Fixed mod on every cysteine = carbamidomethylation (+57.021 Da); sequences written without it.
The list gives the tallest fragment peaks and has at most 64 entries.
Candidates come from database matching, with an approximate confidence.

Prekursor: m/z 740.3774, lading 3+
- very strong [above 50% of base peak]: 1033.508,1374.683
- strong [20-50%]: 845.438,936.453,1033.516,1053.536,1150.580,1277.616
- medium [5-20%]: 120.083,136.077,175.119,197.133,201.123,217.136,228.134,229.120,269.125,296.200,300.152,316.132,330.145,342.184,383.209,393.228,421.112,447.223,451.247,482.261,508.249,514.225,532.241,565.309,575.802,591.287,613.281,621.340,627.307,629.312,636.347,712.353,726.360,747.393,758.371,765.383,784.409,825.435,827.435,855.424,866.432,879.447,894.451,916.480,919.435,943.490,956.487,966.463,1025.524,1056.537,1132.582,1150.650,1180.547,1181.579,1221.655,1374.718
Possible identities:
#1 LDAPVVSYPPFPGNEANYLR	99%
Mods: none; Elemental formula: C103H151N25O30; Calculated monoisotopic mass: 2218.1059 Da; Explained intensity: 52%; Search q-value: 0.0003; From protein: Radial spoke head 6 homolog A (RSPH6A, A0A287AGL6); Residues: 471-490; Organism: Sus scrofa; Observed mass: 2218.110 Da; Residues whose order the peaks leave open: P4-Y8, P10-F11, N17-L19
Labelled peaks:
120.08  Imm-F
136.08  Imm-Y
175.12  y1+
201.12  a2+
229.12  b2+
269.13  int(PGN)
296.20  int(PVV)
300.15  b3+
342.18  int(PPF)
447.22  int(VSYP)
508.25  y9-H2O++
565.31  y4+
636.35  y5+
747.39  y6-H2O+
765.38  y6+
827.44  b8-H2O+
845.44  b8+
879.45  y7+
919.44  y8-NH3+
936.45  y8+
1033.51  y9+
1053.54  y19++
1277.62  y11+
1374.68  y12+

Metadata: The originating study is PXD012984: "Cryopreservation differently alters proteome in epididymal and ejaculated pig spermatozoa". Taxonomy: Sus scrofa domesticus. Sample conditions: material: spermatozoa. The digesting enzyme was trypsin. Spectra from TripleTOF 5600.